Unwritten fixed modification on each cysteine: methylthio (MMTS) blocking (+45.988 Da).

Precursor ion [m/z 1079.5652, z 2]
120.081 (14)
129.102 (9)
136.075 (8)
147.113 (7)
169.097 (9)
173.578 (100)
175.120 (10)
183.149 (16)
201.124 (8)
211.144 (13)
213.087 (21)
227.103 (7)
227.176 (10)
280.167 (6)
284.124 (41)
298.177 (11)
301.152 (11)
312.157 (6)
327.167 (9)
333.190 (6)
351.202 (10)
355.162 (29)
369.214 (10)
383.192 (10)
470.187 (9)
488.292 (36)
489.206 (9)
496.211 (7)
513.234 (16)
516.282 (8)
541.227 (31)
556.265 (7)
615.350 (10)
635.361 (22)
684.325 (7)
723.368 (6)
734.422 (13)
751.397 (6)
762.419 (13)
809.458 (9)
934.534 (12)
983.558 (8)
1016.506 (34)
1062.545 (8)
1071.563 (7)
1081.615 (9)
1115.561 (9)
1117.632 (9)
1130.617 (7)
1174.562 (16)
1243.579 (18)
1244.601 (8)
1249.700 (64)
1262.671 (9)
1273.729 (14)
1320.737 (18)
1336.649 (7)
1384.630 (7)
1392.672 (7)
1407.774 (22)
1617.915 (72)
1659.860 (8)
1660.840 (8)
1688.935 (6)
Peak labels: y15 (1617.915), y11 (1249.700), b3 (284.124), y4 (488.292), b6 (541.227), int. PDAA (355.162), y13 (1407.774), y5 (635.361), y12 (1320.737), a6 (513.234), imm(F) (120.081), y6 (734.422), y8 (934.534), int. PLS (298.177), int. PAFSLV (615.350), int. APLS (369.214), b5 (470.187), y1-H2O (129.102), y9 (1081.615), int. SAPA (327.167), y15(2+) (809.458), int. PAFSL (516.282), y1 (147.113), y16 (1688.935), int. PLS-H2O (280.167)
Proposed peptides: {"GEPDAAPLSAPAFSLVFPMLK": "98%"}
Chemical formula: C101H156N22O28S
Calculated monoisotopic mass: 2157.1180 Da
Error: -1.0 ppm
Intensity explained: 50%
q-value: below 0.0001
Order not fixed by the main ion series: G1-P3, D4-A5, P7-L8, P11-A12, S14-L15, P18-L20

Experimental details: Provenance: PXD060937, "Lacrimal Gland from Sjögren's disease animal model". organism=Mus musculus. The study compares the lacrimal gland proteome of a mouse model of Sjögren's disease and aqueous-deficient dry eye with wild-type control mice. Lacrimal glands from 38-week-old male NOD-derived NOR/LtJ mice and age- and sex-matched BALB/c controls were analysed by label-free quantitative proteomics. The proteins had been digested by trypsin. The spectra come from Orbitrap Fusion ETD, and fragmentation was by HCD.